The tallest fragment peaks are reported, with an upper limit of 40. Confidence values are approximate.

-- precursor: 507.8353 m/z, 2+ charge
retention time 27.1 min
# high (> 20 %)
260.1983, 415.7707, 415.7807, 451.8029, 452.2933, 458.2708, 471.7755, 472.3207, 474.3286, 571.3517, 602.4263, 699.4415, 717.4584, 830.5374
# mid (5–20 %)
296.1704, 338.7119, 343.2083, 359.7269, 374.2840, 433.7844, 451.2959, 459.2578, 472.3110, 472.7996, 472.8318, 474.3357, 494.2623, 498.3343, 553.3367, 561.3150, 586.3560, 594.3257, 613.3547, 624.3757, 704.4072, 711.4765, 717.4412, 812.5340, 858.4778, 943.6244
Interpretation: AIIDKTLKL
Confidence in the match: 99%
Modified residues: none
Error: +7.4 ppm
Intensity explained: 40%
Bond coverage: 6 of 8
Source protein: Long-chain fatty acid transport protein 2 (Slc27a2, O35488)
Position in protein: 612-620
Species: Mus musculus
Stretches of unproven order: T6-L7, K8-L9
What each peak is:
mz,ion
717.4584,y_6+
830.5374,y_7+
699.4415,y_6-H2O+
260.1983,y_2+
602.4263,y_5+
415.7707,y_7++
474.3286,y_4+
812.5340,y_7-H2O+
624.3757,b_6-H2O+
943.6244,y_8+
472.3110,y_8++

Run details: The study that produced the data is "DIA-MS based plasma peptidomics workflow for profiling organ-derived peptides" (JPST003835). The biological material was derived from Mus musculus. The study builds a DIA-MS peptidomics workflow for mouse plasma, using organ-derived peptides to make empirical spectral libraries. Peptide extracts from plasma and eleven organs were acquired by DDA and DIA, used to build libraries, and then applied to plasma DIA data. The sample: material: liver; extract: endogenous peptide extract. The workflow contained no protease digestion step. The measurements were made on timsTOF HT.